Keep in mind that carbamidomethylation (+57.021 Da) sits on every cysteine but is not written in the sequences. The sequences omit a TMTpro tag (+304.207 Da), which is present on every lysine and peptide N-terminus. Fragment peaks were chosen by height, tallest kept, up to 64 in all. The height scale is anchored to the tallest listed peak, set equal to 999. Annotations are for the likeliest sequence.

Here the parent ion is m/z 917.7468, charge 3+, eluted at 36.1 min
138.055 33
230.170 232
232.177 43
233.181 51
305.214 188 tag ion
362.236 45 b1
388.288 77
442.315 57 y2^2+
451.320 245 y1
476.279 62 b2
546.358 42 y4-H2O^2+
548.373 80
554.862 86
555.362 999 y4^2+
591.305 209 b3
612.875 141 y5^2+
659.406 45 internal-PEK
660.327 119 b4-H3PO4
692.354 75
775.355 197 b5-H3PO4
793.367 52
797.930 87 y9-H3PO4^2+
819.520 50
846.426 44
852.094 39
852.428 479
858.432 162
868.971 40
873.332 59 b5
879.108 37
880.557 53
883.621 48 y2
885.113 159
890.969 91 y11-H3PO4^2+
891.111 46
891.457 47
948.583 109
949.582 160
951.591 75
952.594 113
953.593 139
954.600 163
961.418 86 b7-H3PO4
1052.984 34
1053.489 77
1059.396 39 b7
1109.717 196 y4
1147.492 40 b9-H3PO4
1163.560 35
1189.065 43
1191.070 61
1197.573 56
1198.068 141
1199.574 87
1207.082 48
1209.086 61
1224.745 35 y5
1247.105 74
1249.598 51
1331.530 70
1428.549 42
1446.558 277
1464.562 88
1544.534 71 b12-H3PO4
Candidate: GNDS[+79.9663]DGEGES[+79.9663]DDPEKK 99%
Elemental formula: C88[13C]21H176N22[15N]6O49P2; Calculated monoisotopic mass: 2750.2143 Da; Error: +1.6 ppm; Species: Homo sapiens; Residues the ladder does not order: S4-D5, G6-E7, G8-D11, P13-E14

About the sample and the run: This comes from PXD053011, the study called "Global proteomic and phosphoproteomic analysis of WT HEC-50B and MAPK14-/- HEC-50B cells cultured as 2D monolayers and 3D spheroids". The sample was taken from Homo sapiens. Conditions of this sample: strain: HEC-50B; material: cells; time: 12 days culture; extract: phosphopeptides (Fe-NTA enrichment); mixed conditions: wild type and MAPK14 knockout, 2D monolayer and 3D spheroid; fraction: 4. Enzyme: trypsin. Precursors were fragmented using HCD; instrument: Orbitrap Exploris 480.